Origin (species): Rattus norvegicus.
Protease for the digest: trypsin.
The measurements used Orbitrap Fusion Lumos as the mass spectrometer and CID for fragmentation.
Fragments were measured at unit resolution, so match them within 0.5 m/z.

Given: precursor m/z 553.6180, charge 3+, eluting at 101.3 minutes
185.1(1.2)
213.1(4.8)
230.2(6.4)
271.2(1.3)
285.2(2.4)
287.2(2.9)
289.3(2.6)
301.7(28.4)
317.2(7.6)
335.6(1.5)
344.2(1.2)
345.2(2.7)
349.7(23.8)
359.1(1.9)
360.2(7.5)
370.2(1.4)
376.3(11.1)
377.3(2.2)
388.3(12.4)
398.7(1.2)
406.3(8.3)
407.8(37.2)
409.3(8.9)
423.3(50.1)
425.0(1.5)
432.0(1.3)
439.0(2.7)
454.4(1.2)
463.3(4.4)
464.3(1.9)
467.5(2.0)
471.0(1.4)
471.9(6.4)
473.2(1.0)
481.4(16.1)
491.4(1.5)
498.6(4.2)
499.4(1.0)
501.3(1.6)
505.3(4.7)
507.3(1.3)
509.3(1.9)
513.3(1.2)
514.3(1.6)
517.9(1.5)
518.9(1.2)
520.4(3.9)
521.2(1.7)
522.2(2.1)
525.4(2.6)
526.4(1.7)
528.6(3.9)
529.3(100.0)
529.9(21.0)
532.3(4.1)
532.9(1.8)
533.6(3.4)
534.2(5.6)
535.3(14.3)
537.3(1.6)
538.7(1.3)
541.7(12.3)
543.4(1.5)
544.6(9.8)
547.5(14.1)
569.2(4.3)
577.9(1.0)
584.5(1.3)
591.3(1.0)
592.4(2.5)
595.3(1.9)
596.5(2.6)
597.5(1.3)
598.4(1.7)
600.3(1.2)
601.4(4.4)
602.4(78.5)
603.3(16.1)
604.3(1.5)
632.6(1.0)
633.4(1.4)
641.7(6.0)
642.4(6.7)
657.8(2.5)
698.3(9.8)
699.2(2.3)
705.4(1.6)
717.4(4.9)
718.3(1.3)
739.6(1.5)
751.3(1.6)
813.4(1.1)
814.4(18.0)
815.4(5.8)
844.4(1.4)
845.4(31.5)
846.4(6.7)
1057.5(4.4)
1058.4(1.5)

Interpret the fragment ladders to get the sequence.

The precursor, m/z 553.6180 with charge state 3+, has neutral mass 1657.832 Da.

y ions read from the C-terminal end; the starting point is water plus a proton (19.018):
y1 376.3: +357.3 = K(+229.16)
y2 505.3: +129.0 = E
y3 602.4: +97.1 = P
y4 717.4: +115.0 = D
y5 814.4: +97.0 = P
Beyond the last y ion, up to the whole peptide (MH+): 844.4 = a gap that this step does not resolve

We read the b series from the N-terminus, starting from a proton (1.007):
b1 345.2: +344.2 = D with the terminal +229.16
b(n) 698.3: +353.1 = a gap that this step does not resolve
b(n) 845.4: +147.1 = F
b(n) 1057.5: +212.1 = a mass that would fit D + P, or L/I + V
From the last b ion to the whole peptide (MH+ - H2O): 583.3 = a gap that this step does not resolve

Combined: (tmt)-D{353.1}FPDPEK(tmt). These steps give only the mass of each gap.

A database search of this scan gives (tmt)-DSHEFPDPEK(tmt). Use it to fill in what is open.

SHE accounts for the 353.1 gap (calc. 353.134).
The whole peptide comes to 1657.835 Da, against 1657.832 measured.

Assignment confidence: 99%
Fragment annotation:
b3++	285.2
y3++	301.7
a1	317.2
b1	345.2
b4++	349.7
y1	376.3
y1 isotope	377.3
y5++	407.8
b5++	423.3
b6++	471.9
y6++	481.4
y2	505.3
b7++	529.3
y3	602.4
y3 isotope	603.3
b9++	642.4
y9++	657.8
b4	698.3
b4 isotope	699.2
y4	717.4
y4 isotope	718.3
y5	814.4
y5 isotope	815.4
b5	845.4
b5 isotope	846.4
b7	1057.5
b7 isotope	1058.4